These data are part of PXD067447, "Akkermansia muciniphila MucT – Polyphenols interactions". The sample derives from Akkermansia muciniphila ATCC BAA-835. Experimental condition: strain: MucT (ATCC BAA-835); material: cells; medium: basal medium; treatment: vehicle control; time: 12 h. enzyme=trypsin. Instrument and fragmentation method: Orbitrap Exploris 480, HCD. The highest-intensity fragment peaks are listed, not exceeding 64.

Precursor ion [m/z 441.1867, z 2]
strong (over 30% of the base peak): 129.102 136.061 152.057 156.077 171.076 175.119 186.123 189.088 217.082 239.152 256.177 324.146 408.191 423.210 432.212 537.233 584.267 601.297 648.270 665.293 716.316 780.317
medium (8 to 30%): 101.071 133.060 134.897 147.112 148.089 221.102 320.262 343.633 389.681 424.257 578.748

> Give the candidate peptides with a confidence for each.
TDQENM(+15.99)K
Confidence: very high

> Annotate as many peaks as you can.
129.102 (y1-18); 648.270 (y5-17); 189.088 (a2); 537.233 (y4); 665.293 (y5); 780.317 (y6); 217.082 (b2); 716.316 (y6-64); 601.297 (y5-64); 408.191 (y3); 324.146 (y5-18^2); 101.071 (Q immonium); 147.112 (y1)

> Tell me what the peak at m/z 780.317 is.
Peak m/z 780.317 -> y6: the last 6 residues (DQENMK), charge 1+.